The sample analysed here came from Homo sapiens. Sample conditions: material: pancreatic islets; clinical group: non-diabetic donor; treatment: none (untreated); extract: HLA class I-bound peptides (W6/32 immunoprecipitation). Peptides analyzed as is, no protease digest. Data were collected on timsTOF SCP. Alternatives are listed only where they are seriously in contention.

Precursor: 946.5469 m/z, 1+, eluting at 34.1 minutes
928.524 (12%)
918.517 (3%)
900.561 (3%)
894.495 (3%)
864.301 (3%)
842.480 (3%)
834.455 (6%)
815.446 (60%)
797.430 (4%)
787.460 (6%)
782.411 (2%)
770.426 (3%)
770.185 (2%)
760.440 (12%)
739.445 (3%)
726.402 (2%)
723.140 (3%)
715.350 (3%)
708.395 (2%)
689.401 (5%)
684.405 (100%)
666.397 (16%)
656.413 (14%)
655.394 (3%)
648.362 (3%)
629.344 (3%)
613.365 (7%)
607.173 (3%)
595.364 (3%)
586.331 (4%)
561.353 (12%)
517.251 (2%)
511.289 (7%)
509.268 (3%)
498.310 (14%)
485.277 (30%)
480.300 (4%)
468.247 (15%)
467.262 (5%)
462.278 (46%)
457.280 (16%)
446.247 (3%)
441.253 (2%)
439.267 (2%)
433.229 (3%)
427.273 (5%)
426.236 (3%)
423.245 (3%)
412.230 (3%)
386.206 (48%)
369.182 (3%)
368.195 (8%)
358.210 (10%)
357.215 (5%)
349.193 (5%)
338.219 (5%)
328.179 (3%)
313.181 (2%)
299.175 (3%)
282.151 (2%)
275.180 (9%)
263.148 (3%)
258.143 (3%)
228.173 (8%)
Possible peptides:
1) SVAQVKAMI, near certain, 99%
Modified residues: none
Matched intensity: 77%
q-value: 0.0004
Species: Homo sapiens
Precursor neutral mass: 945.540 Da
Assignments:
928.524 (12%) precursor-H2O
918.517 (3%) unassigned
900.561 (3%) unassigned
894.495 (3%) unassigned
864.301 (3%) unassigned
842.480 (3%) y_8-NH3
834.455 (6%) unassigned
815.446 (60%) b_8
797.430 (4%) b_8-H2O
787.460 (6%) a_8
782.411 (2%) unassigned
770.426 (3%) unassigned
770.185 (2%) unassigned
760.440 (12%) y_7
739.445 (3%) unassigned
726.402 (2%) unassigned
723.140 (3%) unassigned
715.350 (3%) unassigned
708.395 (2%) unassigned
689.401 (5%) y_6
684.405 (100%) b_7
666.397 (16%) b_7-H2O
656.413 (14%) a_7
655.394 (3%) unassigned
648.362 (3%) unassigned
629.344 (3%) unassigned
613.365 (7%) b_6
607.173 (3%) unassigned
595.364 (3%) b_6-H2O
586.331 (4%) unassigned
561.353 (12%) y_5
517.251 (2%) unassigned
511.289 (7%) unassigned
509.268 (3%) unassigned
498.310 (14%) unassigned
485.277 (30%) b_5
480.300 (4%) unassigned
468.247 (15%) b_5-NH3
467.262 (5%) b_5-H2O
462.278 (46%) y_4
457.280 (16%) a_5
446.247 (3%) unassigned
441.253 (2%) unassigned
439.267 (2%) unassigned
433.229 (3%) unassigned
427.273 (5%) int AQVK
426.236 (3%) unassigned
423.245 (3%) unassigned
412.230 (3%) unassigned
386.206 (48%) b_4
369.182 (3%) b_4-NH3
368.195 (8%) b_4-H2O
358.210 (10%) a_4
357.215 (5%) unassigned
349.193 (5%) unassigned
338.219 (5%) unassigned
328.179 (3%) unassigned
313.181 (2%) unassigned
299.175 (3%) int VAQ
282.151 (2%) unassigned
275.180 (9%) unassigned
263.148 (3%) y_2
258.143 (3%) b_3
228.173 (8%) int VK